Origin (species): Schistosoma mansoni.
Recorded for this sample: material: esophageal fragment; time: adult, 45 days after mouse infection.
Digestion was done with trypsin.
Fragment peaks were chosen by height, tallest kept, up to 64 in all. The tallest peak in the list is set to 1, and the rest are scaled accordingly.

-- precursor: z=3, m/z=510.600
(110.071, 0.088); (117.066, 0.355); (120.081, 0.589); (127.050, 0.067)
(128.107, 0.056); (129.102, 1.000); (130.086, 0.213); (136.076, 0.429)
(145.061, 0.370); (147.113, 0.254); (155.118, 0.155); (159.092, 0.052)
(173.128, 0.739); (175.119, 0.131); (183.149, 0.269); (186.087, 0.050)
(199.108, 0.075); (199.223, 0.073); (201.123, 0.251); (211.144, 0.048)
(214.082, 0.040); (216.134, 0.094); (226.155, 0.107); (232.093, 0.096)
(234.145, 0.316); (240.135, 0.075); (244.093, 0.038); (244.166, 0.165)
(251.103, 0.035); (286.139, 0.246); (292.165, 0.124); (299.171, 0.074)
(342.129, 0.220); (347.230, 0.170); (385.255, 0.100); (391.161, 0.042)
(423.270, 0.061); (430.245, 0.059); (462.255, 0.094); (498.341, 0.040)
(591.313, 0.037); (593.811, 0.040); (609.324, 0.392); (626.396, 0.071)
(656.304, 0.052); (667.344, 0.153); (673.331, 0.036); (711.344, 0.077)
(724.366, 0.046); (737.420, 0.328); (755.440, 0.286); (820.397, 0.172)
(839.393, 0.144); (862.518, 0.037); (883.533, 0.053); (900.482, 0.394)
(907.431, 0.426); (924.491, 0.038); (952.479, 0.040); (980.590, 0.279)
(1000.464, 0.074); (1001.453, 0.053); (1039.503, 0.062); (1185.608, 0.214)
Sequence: SGSIGDIYKFDISK 99%
Modifications: none
Calculated mass: 1528.7773 Da
Intensity explained: 53%
Bonds covered: 10 of 13
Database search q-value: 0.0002
Protein: Cytochrome-c oxidase (G4VS06)
Species: Schistosoma mansoni
Neutral mass: 1528.778 Da
Identified fragments:
(110.071, 0.088) ?; (117.066, 0.355) a2; (120.081, 0.589) imm. F; (127.050, 0.067) b2-H2O
(128.107, 0.056) ?; (129.102, 1.000) y1-H2O; (130.086, 0.213) y1-NH3; (136.076, 0.429) imm. Y
(145.061, 0.370) b2; (147.113, 0.254) y1; (155.118, 0.155) ?; (159.092, 0.052) ?
(173.128, 0.739) ?; (175.119, 0.131) ?; (183.149, 0.269) ?; (186.087, 0.050) ?
(199.108, 0.075) ?; (199.223, 0.073) ?; (201.123, 0.251) ?; (211.144, 0.048) ?
(214.082, 0.040) b3-H2O; (216.134, 0.094) y2-H2O; (226.155, 0.107) ?; (232.093, 0.096) b3
(234.145, 0.316) y2; (240.135, 0.075) ?; (244.093, 0.038) ?; (244.166, 0.165) ?
(251.103, 0.035) ?; (286.139, 0.246) int. IGD; (292.165, 0.124) int. YK; (299.171, 0.074) ?
(342.129, 0.220) ?; (347.230, 0.170) y3; (385.255, 0.100) ?; (391.161, 0.042) ?
(423.270, 0.061) ?; (430.245, 0.059) ?; (462.255, 0.094) y4; (498.341, 0.040) ?
(591.313, 0.037) y5-H2O; (593.811, 0.040) ?; (609.324, 0.392) y5; (626.396, 0.071) ?
(656.304, 0.052) ?; (667.344, 0.153) ?; (673.331, 0.036) ?; (711.344, 0.077) ?
(724.366, 0.046) ?; (737.420, 0.328) y6; (755.440, 0.286) ?; (820.397, 0.172) ?
(839.393, 0.144) ?; (862.518, 0.037) ?; (883.533, 0.053) ?; (900.482, 0.394) y7
(907.431, 0.426) ?; (924.491, 0.038) ?; (952.479, 0.040) ?; (980.590, 0.279) ?
(1000.464, 0.074) ?; (1001.453, 0.053) ?; (1039.503, 0.062) ?; (1185.608, 0.214) y10
Apparently also in the isolation window: ISFQDWPK [z=2] - 201.123 b2, 244.166 y2, 430.245 y3, 673.331 y5, 820.397 y6, 907.431 y7